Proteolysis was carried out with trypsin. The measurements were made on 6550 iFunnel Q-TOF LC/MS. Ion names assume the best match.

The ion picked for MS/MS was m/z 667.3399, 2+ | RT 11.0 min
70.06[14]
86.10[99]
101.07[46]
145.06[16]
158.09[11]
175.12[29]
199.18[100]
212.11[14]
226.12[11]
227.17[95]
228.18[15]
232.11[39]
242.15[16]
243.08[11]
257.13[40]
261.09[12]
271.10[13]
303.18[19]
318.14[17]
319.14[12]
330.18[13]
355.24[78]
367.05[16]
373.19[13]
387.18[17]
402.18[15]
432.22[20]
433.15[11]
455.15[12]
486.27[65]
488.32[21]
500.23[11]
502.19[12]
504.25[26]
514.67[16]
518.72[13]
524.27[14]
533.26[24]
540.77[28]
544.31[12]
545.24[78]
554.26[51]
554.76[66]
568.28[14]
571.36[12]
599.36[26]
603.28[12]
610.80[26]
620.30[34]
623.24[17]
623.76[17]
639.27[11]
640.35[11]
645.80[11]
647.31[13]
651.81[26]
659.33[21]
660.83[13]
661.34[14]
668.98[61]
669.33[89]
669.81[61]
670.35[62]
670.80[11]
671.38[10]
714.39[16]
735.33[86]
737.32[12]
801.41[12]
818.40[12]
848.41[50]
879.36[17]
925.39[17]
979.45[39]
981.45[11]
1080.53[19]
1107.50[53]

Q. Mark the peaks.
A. {"175.12": "y1", "303.18": "y2", "432.22": "y3", "533.26": "y4", "620.30": "y5", "735.33": "y6", "848.41": "y7", "979.45": "y8", "1107.50": "y9", "554.26": "y9^2", "610.80": "y10^2", "227.17": "b2", "355.24": "b3", "486.27": "b4", "599.36": "b5", "714.39": "b6", "801.41": "b7", "158.09": "y1-17", "603.28": "y5-17", "545.24": "y9-18^2", "199.18": "a2", "571.36": "a5", "242.15": "internal-LQ", "373.19": "internal-LQM", "86.10": "immonium L/I", "554.76": "y9^2 isotope"}

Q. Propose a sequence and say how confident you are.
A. ILQMLDSTEQR (0.99)

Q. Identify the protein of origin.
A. Ferric uptake regulation protein (fur, Q52083), residues 21 to 31.

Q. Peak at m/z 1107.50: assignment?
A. That's y9 at m/z 1107.50, in other words the last 9 residues (QMLDSTEQR), charge 1+.

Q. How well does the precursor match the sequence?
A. Against the calculated m/z of 667.3427, the error is -4.1 ppm.